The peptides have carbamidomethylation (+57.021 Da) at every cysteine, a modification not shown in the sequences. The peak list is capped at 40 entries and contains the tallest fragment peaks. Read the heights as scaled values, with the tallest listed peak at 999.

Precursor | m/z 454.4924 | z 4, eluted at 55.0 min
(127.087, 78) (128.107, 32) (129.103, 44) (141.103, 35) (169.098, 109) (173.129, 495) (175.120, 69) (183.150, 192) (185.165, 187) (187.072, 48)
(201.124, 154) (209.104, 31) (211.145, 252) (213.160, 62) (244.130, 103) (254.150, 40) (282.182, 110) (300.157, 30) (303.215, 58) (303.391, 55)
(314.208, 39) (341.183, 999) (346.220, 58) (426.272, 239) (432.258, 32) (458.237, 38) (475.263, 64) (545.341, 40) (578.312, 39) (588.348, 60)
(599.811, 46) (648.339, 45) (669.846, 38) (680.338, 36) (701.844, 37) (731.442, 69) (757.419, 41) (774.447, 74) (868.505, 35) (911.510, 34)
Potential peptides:
1. TVIVGM(+15.99)DTAHSVLEK(+43.01)R | fairly high, 85%
2. another sequence or form | very low, 15%
Monoisotopic mass: 1813.9356 Da | Mass error: +2.7 ppm | Share of listed intensity explained: 29% | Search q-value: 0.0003 | Precursor neutral mass: 1813.940 Da | Stretches of unproven order: T1-V2, G5-M6, D7-A9, S11-V12
Marked peaks:
(127.087, 78)(unknown) (128.107, 32)(unknown) (129.103, 44)(unknown) (141.103, 35)(unknown) (169.098, 109)(unknown) (173.129, 495)(a2) (175.120, 69)(y1) (183.150, 192)(unknown) (185.165, 187)(unknown) (187.072, 48)(unknown)
(201.124, 154)(b2) (209.104, 31)(unknown) (211.145, 252)(unknown) (213.160, 62)(unknown) (244.130, 103)(unknown) (254.150, 40)(unknown) (282.182, 110)(unknown) (300.157, 30)(unknown) (303.215, 58)(unknown) (303.391, 55)(unknown)
(314.208, 39)(b3) (341.183, 999)(unknown) (346.220, 58)(y2) (426.272, 239)(unknown) (432.258, 32)(unknown) (458.237, 38)(y3-17) (475.263, 64)(y3) (545.341, 40)(unknown) (578.312, 39)(unknown) (588.348, 60)(y4)
(599.811, 46)(y10^2) (648.339, 45)(unknown) (669.846, 38)(y12-64^2) (680.338, 36)(unknown) (701.844, 37)(y12^2) (731.442, 69)(unknown) (757.419, 41)(y6-17) (774.447, 74)(y6) (868.505, 35)(unknown) (911.510, 34)(y7)

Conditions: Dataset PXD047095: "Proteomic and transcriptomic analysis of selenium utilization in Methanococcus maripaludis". organism=Methanococcus maripaludis. Sample details: strain: JJ (DSM 2067); genome: CP026606; material: cells; medium: McSe medium. Proteolysis was carried out with trypsin. For these measurements the instrument was Q Exactive and fragmentation was done by HCD.